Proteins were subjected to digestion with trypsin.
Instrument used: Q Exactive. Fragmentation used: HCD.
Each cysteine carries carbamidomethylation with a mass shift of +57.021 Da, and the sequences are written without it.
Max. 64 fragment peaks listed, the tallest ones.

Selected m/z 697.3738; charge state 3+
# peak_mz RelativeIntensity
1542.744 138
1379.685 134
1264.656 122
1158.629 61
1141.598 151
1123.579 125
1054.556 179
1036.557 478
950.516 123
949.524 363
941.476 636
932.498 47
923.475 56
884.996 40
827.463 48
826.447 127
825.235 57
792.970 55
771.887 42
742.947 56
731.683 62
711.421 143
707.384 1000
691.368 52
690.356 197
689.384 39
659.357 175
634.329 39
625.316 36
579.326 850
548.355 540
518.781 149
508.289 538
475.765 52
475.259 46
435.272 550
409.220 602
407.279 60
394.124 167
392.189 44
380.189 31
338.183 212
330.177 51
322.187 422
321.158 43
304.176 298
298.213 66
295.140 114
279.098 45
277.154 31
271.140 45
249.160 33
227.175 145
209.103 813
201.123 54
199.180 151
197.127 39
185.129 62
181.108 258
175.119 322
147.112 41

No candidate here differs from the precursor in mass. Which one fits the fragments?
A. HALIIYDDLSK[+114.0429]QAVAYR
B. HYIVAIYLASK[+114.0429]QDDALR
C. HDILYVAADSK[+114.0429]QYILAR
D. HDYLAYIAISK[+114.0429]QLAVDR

Option A. Ion matches (b and y): 24 for A, 1 for B, 1 for C and 1 for D.

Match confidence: 99%
Labelled peaks: 707.38 = y6, 579.33 = y5, 209.10 = b2, 941.48 = b8, 409.22 = y3, 435.27 = b4, 548.36 = b5, 508.29 = y4, 1036.56 = y8, 322.19 = b3, 949.52 = y7, 175.12 = y1, 304.18 = b3-H2O, 181.11 = a2, 338.18 = y2, 690.36 = y11 2+, 1054.56 = b9, 394.12 = int(YDD), 199.18 = int(LI-CO), 1141.60 = b10, 518.78 = y8 2+, 227.18 = int(LI), 711.42 = b6, 1542.74 = y12, 1379.69 = y11, 826.45 = b7, 1123.58 = b10-H2O, 1264.66 = y10, 298.21 = int(ALI), 185.13 = int(AL), 407.28 = a4, 201.12 = int(LS), 691.37 = prec-H2O 3+, 330.18 = int(SK[+114.0429]), 932.50 = y7-NH3, 475.26 = y7 2+, 279.10 = int(YD), 392.19 = y3-NH3, 321.16 = y2-NH3, 771.89 = y12 2+, 249.16 = int(IY-CO), 277.15 = int(IY)